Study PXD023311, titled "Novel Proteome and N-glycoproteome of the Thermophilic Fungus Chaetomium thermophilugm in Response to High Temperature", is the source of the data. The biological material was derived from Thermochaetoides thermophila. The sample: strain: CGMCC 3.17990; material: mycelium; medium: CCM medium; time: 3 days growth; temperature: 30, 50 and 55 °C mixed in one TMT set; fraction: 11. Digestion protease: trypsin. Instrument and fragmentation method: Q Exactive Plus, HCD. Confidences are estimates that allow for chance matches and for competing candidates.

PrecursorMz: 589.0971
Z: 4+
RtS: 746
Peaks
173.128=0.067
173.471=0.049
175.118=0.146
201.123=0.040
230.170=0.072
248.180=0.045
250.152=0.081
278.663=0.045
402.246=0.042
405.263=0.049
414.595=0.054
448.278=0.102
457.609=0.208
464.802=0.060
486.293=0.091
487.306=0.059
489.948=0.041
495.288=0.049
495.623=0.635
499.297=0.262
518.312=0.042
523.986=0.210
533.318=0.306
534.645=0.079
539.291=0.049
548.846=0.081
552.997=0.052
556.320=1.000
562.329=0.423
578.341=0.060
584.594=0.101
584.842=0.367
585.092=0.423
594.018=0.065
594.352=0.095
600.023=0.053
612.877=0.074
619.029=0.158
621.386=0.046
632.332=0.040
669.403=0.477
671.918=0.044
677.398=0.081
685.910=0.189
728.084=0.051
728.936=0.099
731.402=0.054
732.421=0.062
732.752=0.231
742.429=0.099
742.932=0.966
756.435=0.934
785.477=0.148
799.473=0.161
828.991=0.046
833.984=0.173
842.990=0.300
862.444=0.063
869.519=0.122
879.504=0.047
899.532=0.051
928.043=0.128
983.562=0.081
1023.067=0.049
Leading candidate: [+229.1629]-K[+229.1629]TTRPAQENISLGPQVR
Match confidence: confident, 99%
Close rivals: none found
Chemical formula: C96[13C]8H179N29[15N]2O30
Calculated monoisotopic mass: 2352.3643 Da
Mass error: -2.1 ppm
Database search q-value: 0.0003
Protein match: 40S ribosomal protein S14-like protein (CTHT_0071230, G0SFL1)
Position in protein: 5-21
Labelled peaks: 175.12 y1; 402.25 y3; 499.30 y4; 250.15 y4++; 556.32 y5; 278.66 y5++; 669.40 y6; 756.44 y7; 869.52 y8; 983.56 y9; 621.39 b7++; 414.60 b7+++; 685.91 b8++; 457.61 b8+++; 742.93 b9++; 495.62 b9+++; 799.47 b10++; 533.32 b10+++; 842.99 b11++; 562.33 b11+++; 899.53 b12++; 600.02 b12+++; 928.04 b13++; 619.03 b13+++; 539.29 y5-NH3; 464.80 b4-NH3++; 548.85 b6-NH3++; 612.88 b7-NH3++; 677.40 b8-NH3++; 833.98 b11-H2O++; 584.59 p-H2O++++; 584.84 p-NH3++++; 173.13 internal IS-CO; 201.12 internal IS; 230.17 intact tag; 585.09 p-NH3++++ M+1